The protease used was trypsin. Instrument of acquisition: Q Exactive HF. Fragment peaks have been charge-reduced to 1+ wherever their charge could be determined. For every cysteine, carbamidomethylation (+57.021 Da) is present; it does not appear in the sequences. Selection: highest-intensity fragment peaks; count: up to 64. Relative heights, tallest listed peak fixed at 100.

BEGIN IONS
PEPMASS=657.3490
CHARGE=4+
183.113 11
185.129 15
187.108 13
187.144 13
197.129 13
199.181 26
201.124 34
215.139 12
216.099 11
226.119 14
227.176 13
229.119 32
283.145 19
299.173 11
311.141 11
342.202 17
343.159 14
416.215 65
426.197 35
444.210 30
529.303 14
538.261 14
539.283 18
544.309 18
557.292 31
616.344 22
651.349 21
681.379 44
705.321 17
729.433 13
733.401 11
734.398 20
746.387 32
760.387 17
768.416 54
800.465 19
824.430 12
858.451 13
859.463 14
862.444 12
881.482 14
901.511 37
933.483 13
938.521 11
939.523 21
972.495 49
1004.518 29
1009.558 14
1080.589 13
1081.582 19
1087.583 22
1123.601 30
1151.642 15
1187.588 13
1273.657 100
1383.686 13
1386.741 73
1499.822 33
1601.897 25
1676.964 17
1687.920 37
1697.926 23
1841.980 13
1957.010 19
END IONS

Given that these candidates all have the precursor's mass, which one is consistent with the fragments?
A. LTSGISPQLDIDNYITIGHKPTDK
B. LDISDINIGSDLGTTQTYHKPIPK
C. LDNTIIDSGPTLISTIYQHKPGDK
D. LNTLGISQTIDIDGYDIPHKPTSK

Answer: C

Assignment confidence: almost certain
Peak identities: 187.14 -> int. TI-CO, 197.13 -> int. TI-H2O, 199.18 -> int. II-CO, 201.12 -> a2, 215.14 -> int. TI, 216.10 -> int. NT, 227.18 -> int. II, 229.12 -> b2, 342.20 -> int. IID, 343.16 -> b3, 416.22 -> y4, 426.20 -> b4-H2O, 444.21 -> b4, 529.30 -> a5, 539.28 -> b5-H2O, 544.31 -> y5, 557.29 -> b5, 972.50 -> y8, 1273.66 -> y11, 1386.74 -> y12, 1499.82 -> y13, 1697.93 -> y15, 1841.98 -> y17, 1957.01 -> y18